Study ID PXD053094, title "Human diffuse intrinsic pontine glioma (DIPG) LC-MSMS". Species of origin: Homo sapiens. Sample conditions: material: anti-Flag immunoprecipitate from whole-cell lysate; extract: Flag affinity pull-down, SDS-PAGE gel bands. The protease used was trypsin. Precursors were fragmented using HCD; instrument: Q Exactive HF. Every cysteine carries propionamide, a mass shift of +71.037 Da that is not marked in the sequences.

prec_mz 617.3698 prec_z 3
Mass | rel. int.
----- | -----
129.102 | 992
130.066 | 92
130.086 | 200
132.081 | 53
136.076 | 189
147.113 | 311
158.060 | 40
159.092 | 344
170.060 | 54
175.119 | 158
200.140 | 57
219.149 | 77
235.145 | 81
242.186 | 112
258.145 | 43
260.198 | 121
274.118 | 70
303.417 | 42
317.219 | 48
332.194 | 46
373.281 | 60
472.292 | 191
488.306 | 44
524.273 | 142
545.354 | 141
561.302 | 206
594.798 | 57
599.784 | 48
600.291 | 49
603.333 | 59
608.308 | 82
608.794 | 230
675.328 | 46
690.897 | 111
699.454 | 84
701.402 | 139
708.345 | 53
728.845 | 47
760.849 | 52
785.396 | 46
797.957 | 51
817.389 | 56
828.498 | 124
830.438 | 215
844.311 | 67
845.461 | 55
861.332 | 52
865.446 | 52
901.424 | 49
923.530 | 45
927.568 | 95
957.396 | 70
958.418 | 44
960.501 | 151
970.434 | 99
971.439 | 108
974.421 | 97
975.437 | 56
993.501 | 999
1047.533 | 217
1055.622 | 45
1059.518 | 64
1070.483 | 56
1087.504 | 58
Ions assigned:
y1 +R: 175.119
y4 +PSI: 472.292
y6 +VK: 699.454
y7 +E: 828.498
y8 +V: 927.568
y9 +Q: 1055.622
y12++ +PDL: 690.897
b2++ +KK: 129.102
b8: 923.530
Match: KKVNPDLQVEVKPSIR, probability 99%
Mods: none; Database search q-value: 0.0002; From protein: Zinc finger RNA-binding protein (ZFR, Q96KR1); Location: 612-627; Taxon: Homo sapiens